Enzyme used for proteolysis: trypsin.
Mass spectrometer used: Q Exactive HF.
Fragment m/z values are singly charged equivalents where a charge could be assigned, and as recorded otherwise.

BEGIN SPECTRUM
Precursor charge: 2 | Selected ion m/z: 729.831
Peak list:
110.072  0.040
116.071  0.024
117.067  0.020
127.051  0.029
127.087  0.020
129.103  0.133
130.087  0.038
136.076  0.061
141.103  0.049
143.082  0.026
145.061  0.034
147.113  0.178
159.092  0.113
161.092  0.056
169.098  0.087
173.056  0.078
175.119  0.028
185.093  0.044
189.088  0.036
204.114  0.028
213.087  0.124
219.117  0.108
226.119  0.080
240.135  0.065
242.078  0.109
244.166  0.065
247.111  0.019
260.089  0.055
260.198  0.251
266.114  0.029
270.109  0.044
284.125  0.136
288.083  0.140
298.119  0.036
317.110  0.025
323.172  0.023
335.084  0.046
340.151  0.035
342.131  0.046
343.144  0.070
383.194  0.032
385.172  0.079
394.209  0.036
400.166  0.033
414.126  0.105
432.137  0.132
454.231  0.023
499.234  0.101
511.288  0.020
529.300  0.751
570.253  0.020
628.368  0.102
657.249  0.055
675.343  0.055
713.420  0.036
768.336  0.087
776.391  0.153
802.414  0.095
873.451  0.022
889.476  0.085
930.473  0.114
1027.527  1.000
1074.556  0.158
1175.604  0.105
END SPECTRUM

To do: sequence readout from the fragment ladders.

Precursor m/z 729.831 at 2+ works out to 1457.647 Da neutral mass.

y ions in order from the C-terminus, measured from water plus a proton (19.018):
y1 147.113: +128.095 = K
y2 260.198: +113.085 = L/I
y? 529.300: +269.102 = a gap, not read here
y? 628.368: +99.068 = V
y? 802.414: +174.046 = a mass that would fit S + S
y? 873.451: +71.037 = A
y? 930.473: +57.022 = G
y? 1027.527: +97.054 = P
Delta (MH+ - last y): 431.13 = a gap, not read here

Reading the b ions from the N-terminus, with a proton (1.007) as the start:
b2 145.061: +144.054 = maybe G + S; order not shown
b3 260.089: +115.028 = D
b4 317.110: +57.021 = G
b5 432.137: +115.027 = D
b? 657.249: +225.112 = maybe P + Q; order not shown

Partial sequence: [144.054 Da]DGDPGA[174.046 Da]V[269.102 Da]LK. Read L as L or I.

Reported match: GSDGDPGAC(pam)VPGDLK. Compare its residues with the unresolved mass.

The gap of 144.054 is GS, calculated 144.053.
The gap of 174.046 is C(pam), calculated 174.046.
The gap of 269.102 is PGD, calculated 269.101.
Its calculated mass is 1457.646 Da, and the precursor gives 1457.647.

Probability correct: 90%
Peak labels: 1027.527: y10, 529.300: y5, 260.198: y2, 147.113: y1, 288.083: internal DGD, 129.103: y1-H2O, 432.137: b5, 213.087: internal DP, 930.473: y9, 242.078: b3-H2O, 414.126: b5-H2O, 628.368: y6, 499.234: internal PGAC(pam)V, 802.414: y7, 226.119: internal PGA, 173.056: internal DG, 657.249: b8, 260.089: b3, 270.109: internal GDP, 185.093: internal DP-CO, 130.087: y1-NH3, 145.061: b2, 400.166: internal PGAC(pam), 383.194: internal PGDL, 127.051: b2-H2O, 317.110: b4, 873.451: y8, 511.288: y5-H2O, 117.067: a2